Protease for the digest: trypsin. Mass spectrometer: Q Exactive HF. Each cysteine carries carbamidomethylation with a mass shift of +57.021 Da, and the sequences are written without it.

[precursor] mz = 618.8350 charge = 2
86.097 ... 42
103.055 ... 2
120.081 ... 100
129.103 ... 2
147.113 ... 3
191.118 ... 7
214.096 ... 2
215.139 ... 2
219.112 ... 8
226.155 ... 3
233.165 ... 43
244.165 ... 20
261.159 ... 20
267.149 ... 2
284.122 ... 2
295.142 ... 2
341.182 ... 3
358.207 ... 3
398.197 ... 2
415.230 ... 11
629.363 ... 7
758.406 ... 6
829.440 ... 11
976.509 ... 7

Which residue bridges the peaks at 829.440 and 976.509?
Here the gap is 147.069, a match for phenylalanine (F) with its residue mass of 147.068.

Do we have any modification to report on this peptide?
No modification to report.

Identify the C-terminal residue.
K, lysine.

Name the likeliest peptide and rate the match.
LFFAETIGNPK (very high)

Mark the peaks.
147.113 y1, 244.165 y2, 358.207 y3, 415.230 y4, 629.363 y6, 758.406 y7, 829.440 y8, 976.509 y9, 261.159 b2, 129.103 y1-18, 226.155 y2-18, 341.182 y3-17, 233.165 a2, 191.118 int FA-28, 215.139 int TI, 219.112 int FA, 267.149 int FF-28, 295.142 int FF, 86.097 imm(L/I), 120.081 imm(F)

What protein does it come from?
O-succinylhomoserine sulfhydrylase (MTE01_04100, A0A4Y3QH44, Microbacterium testaceum), residues 153 to 163 (not unique: other genes encoding it, 3).

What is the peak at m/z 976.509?
The peak at m/z 976.509 belongs to y9, i.e. the last 9 residues (FAETIGNPK), charge 1+.

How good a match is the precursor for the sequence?
Calculated m/z: 618.8348; error: +0.3 ppm.